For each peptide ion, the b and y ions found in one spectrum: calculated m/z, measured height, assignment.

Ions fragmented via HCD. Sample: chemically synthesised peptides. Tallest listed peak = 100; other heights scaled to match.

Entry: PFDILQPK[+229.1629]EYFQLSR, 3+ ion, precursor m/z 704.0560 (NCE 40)
175.119	21	y1
245.128	20	b2
262.151	4	y2
360.155	100	b3
375.235	5	y3
473.239	13	b4
503.294	5	y4
586.324	2	b5
650.362	13	y5
698.893	75	y9++
762.922	10	y10++
813.425	14	y6
819.464	17	y11++
876.006	7	y12++
925.008	1	b13++
933.520	9	y13++
942.468	8	y7
1007.054	4	y14++
1299.726	3	y8
1396.779	23	y9
1524.837	2	y10

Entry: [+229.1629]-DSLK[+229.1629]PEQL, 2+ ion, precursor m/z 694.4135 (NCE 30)
260.160	9	y2
345.197	65	b1
389.203	1	y3
432.229	16	b2
451.789	100	b4++
486.256	28	y4
500.316	5	b5++
545.313	16	b3
564.837	90	b6++
628.866	72	b7++
843.514	9	y5
902.571	18	b4
956.598	3	y6
1043.630	16	y7
1128.667	2	b6

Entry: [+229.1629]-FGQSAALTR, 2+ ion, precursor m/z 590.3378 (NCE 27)
175.119	100	y1
276.167	10	y2
377.239	51	b1
389.251	8	y3
434.260	15	b2
531.325	7	y5
562.319	21	b3
618.357	22	y6
649.351	11	b4
720.388	35	b5
746.416	12	y7
791.425	99	b6
803.437	83	y8
904.509	83	b7
1005.557	81	b8

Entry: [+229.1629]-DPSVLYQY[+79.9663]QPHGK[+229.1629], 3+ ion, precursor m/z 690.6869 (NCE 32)
285.682	19	y3++
334.208	57	y4++
345.197	46	b1
376.276	13	y1
398.237	6	y5++
433.297	54	y2
519.752	14	y6++
529.282	5	b3
570.356	27	y3
583.781	5	y7++
628.350	36	b4
665.313	17	y8++
667.409	100	y4
721.855	6	y9++
741.434	61	b5
771.389	3	y10++
795.467	7	y5
819.382	6	b11++
847.893	2	b12++
863.432	21	y12++
904.498	32	b6
1032.556	13	b7
1038.497	9	y6
1166.556	2	y7
1275.586	8	b8
1329.619	3	y8
1403.645	13	b9

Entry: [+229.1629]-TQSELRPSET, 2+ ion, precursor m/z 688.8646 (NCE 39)
331.218	33	b1
433.193	33	y4
459.276	32	b2
472.772	93	b6++
546.308	17	b3
564.814	13	b8++
629.335	44	b9++
675.351	100	b4
702.378	58	y6
788.435	27	b5
918.453	25	y8
1046.511	30	y9

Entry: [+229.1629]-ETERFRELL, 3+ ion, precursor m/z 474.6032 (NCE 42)
132.102	72	y1
245.186	17	y2
359.213	100	b1
373.206	62	b4++
417.253	38	y6++
446.740	18	b5++
460.260	78	b2
481.775	7	y7++
524.790	7	b6++
530.330	13	y4
532.298	23	y8++
589.303	58	b3
677.398	40	y5
892.473	12	b5

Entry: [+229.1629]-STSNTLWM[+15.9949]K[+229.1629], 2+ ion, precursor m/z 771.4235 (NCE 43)
317.202	76	b1
376.276	86	y1
418.250	44	b2
505.282	38	b3
523.311	5	y2
619.325	83	b4
709.390	5	y3
720.373	100	b5
833.457	51	b6
1019.536	8	b7

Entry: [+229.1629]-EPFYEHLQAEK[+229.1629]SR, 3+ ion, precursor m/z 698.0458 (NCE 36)
175.119	76	y1
262.151	10	y2
310.208	12	y3++
359.213	100	b1
456.266	9	b2
516.753	56	b6++
530.819	13	y7++
599.349	31	y8++
603.334	19	b3
637.324	13	b8++
663.870	14	y9++
745.402	15	y10++
748.451	9	y4
766.397	18	b4
818.936	13	y11++
819.489	17	y5
867.462	97	y12++
895.440	78	b5
947.547	32	y6
1060.631	18	y7
1197.690	11	y8

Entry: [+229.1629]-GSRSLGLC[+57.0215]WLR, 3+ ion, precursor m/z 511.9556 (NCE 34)
175.119	100	y1
265.666	26	b3++
288.203	6	y2
309.182	9	b4++
317.660	6	y4++
394.235	9	b6++
450.777	17	b7++
474.282	19	y3
530.325	13	b3
530.792	57	b8++
623.832	38	b9++
624.338	68	y10++
634.313	38	y4
680.374	23	b10++
747.397	9	y5
804.419	26	y6
917.503	6	y7

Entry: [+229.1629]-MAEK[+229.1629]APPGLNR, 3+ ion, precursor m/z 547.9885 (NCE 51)
175.119	100	y1
278.664	2	y5++
289.162	13	y2
361.211	66	b1
402.246	5	y3
432.248	50	b2
459.267	23	y4
459.778	88	b4++
495.296	64	b5++
541.338	2	y8++
543.823	14	b6++
556.320	37	y5
561.290	66	b3
592.349	4	b7++
620.860	4	b8++
641.377	2	y10++
653.373	59	y6
724.410	20	y7
734.423	5	b10++
918.548	3	b4
989.585	2	b5

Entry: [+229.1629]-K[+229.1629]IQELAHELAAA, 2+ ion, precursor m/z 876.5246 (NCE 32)
571.371	40	b6++
587.428	7	b1
611.315	4	y6
639.900	48	b7++
700.512	3	b2
704.422	100	b8++
760.964	45	b9++
796.482	31	b10++
828.571	3	b3
832.001	9	b11++
957.613	7	b4
1070.697	8	b5
1141.734	15	b6
1278.793	1	b7